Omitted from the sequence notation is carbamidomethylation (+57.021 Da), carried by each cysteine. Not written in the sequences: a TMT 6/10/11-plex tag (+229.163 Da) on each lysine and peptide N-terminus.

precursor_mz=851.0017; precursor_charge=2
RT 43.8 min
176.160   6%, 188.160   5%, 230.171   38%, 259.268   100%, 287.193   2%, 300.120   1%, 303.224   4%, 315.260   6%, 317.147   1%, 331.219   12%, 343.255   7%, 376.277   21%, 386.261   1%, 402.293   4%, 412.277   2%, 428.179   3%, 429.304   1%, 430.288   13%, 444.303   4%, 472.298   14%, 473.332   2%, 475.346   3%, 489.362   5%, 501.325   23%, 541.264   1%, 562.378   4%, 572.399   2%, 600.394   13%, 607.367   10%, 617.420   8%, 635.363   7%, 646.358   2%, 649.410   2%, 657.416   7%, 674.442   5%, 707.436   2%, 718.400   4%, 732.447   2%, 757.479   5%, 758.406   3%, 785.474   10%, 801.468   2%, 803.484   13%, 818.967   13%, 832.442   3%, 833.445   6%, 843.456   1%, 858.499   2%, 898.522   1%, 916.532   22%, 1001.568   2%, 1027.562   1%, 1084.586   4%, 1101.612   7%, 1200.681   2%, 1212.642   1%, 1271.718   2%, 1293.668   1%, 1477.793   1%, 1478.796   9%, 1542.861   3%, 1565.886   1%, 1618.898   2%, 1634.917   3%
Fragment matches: {"376.277": "y1+ +K", "489.362": "y2+ +L", "617.420": "y3+ +Q", "732.447": "y4+ +D", "916.532": "y6+ +PS", "1101.612": "y8+ +GQ", "1200.681": "y9+ +V", "1271.718": "y10+ +A", "331.219": "b1+ +T", "430.288": "b2+ +V", "501.325": "b3+ +A", "600.394": "b4+ +V", "657.416": "b5+ +G", "785.474": "b6+ +Q", "1084.586": "b9+ +PSD", "1212.642": "b10+ +Q", "801.468": "y5-H2O+", "898.522": "y6-H2O+", "1027.562": "y7-NH3+", "412.277": "b2-H2O+", "303.224": "a1+", "402.293": "a2+", "473.332": "a3+", "572.399": "a4+", "757.479": "a6+", "300.120": "int(PSD)", "428.179": "int(QPSD)", "541.264": "int(PSDQL)", "230.171": "whole tag"}
Top candidate: TVAVGQPSDQLK
Conf.: 0.99
Precursor mass error: +0.8 ppm
Explained intensity: 47%
Bond coverage: 10 of 11
From protein: Uncharacterized peptidase YqhT (yqhT, P54518)
Position in protein: 227-238
Residues the ladder does not order: P7-S8
Likely co-fragmented peptide: LEYM(ox)NPGSSVK/2 at m/z 849.96, with b2+ 472.298, y2+ 475.346, y3+ 562.378, b3+ 635.363, y4+ 649.410, y6+ 803.484

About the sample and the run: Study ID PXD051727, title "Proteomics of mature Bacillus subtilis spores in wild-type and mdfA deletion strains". Organism of origin: Bacillus subtilis PY79. Conditions of this sample: strain: PY79; material: mature spores; extract: high pH reversed-phase peptide fraction; fraction: 4. Proteins were proteolysed with trypsin. The mass spectrometer used for acquisition was Orbitrap Fusion.